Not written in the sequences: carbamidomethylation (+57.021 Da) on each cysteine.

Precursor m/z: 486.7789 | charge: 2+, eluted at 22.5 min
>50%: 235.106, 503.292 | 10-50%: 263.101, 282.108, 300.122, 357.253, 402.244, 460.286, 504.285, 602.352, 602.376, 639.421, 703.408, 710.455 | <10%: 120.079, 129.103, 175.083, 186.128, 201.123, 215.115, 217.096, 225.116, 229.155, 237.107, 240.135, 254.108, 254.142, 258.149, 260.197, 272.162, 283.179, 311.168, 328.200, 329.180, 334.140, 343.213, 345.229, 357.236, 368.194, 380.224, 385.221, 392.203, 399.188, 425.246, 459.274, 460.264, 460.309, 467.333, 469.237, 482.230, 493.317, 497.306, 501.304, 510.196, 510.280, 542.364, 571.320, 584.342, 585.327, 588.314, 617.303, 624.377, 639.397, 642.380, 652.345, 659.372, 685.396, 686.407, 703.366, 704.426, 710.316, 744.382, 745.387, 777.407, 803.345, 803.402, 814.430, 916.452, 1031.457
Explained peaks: y2 at 260.197, y3 at 357.253, y5 at 542.364, y6 at 639.421, y7 at 710.455, b2 at 263.101, b3 at 334.140, y1-H2O at 129.103, y4-H2O at 467.333, a2 at 235.106, internal-PGK at 283.179, internal-PGKPL at 493.317, imm(F) at 120.079
Suggested sequence: DFAPGKPLK, almost certain, 99%
PTMs: none
Matched intensity: 28%
Bond coverage: 5 of 8
Source protein: Aconitate hydratase, mitochondrial (Aco2, Q99KI0)
Residues: 731-739
Observed mass: 971.543 Da
Residues the ladder does not order: D1-F2, G5-K6, L8-K9

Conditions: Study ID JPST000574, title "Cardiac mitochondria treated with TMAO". The specimen is from Mus musculus. Experimental condition: run type: fraction series; material: cardiac mitochondria; extract: SDS-PAGE in-gel tryptic digest. Peptides were produced with trypsin as the protease. Data were collected on TripleTOF 5600.